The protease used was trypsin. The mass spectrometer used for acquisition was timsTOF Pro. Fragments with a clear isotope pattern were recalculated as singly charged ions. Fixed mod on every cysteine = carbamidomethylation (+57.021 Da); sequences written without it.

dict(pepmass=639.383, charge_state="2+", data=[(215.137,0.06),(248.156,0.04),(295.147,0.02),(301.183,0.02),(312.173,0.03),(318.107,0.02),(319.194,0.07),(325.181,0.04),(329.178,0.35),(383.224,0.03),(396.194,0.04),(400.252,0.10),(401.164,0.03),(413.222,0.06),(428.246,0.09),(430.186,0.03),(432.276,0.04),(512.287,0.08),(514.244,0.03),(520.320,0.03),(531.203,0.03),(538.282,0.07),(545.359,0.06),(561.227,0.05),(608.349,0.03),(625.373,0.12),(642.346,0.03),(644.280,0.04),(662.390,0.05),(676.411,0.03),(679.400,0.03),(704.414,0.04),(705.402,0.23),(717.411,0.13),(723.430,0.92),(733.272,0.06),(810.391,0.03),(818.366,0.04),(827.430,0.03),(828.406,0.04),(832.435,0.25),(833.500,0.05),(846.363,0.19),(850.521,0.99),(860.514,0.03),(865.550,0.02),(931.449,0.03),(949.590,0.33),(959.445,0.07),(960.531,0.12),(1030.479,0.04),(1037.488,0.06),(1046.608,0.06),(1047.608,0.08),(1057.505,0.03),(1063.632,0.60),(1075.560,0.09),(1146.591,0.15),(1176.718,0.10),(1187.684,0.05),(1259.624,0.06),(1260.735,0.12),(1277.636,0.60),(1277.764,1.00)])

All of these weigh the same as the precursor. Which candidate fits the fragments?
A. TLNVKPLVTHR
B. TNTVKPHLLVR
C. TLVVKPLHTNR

A: TLNVKPLVTHR. Matched b and y ions by option: 12 for A, 1 for B and 3 for C.

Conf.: firm, 99%
Fragment ions: 312.173 y2+ | 413.222 y3+ | 512.287 y4+ | 625.373 y5+ | 850.521 y7+ | 949.590 y8+ | 1063.632 y9+ | 1176.718 y10+ | 215.137 b2+ | 329.178 b3+ | 428.246 b4+ | 865.550 b8+ | 295.147 y2-NH3+ | 396.194 y3-NH3+ | 608.349 y5-NH3+ | 704.414 y6-H2O+ | 705.402 y6-NH3+ | 833.500 y7-NH3+ | 1046.608 y9-NH3+ | 301.183 a3+ | 400.252 a4+ | 1277.764 precursor+ | 1047.608 y9-NH3+ isotope